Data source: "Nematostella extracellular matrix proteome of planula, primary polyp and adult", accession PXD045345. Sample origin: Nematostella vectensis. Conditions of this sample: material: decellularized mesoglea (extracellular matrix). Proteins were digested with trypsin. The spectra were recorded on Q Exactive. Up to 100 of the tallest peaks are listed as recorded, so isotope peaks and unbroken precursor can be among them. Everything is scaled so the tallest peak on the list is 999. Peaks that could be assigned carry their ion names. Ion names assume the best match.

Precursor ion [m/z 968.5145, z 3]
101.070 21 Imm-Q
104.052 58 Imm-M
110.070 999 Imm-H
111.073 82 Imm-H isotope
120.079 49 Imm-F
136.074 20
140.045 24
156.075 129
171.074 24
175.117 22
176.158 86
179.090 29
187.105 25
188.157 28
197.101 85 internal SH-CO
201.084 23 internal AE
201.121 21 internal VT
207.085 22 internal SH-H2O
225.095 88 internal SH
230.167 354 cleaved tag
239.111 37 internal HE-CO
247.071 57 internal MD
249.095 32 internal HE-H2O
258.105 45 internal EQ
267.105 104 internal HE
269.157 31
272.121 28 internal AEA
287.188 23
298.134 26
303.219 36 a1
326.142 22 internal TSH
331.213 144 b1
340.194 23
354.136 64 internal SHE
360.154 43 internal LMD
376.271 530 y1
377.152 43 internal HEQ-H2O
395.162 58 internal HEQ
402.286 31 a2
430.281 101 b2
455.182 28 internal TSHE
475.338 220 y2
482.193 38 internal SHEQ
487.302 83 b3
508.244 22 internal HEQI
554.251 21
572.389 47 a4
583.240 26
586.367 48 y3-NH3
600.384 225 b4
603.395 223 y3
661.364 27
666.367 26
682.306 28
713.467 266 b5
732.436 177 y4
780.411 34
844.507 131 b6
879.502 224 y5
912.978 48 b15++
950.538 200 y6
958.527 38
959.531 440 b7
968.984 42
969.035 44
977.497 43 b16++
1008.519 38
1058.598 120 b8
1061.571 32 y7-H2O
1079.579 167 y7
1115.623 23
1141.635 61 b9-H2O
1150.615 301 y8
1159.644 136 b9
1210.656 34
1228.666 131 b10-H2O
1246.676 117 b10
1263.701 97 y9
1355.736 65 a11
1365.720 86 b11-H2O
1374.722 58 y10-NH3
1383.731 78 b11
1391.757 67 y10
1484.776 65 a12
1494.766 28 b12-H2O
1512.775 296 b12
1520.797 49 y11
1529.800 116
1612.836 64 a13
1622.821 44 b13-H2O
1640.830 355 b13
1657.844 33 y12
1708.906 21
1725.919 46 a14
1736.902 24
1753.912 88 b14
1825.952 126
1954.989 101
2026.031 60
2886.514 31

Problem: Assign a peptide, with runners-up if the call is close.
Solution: [TMT6plex]-TVGLLMDVTSHEQIAEAFEQVK[TMT6plex]
Conf.: 99%

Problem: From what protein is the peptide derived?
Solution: Uncharacterized protein (NEMVEDRAFT_v1g123722, A7SMF0), residues 73 to 94 (not unique: other genes encoding it, 2).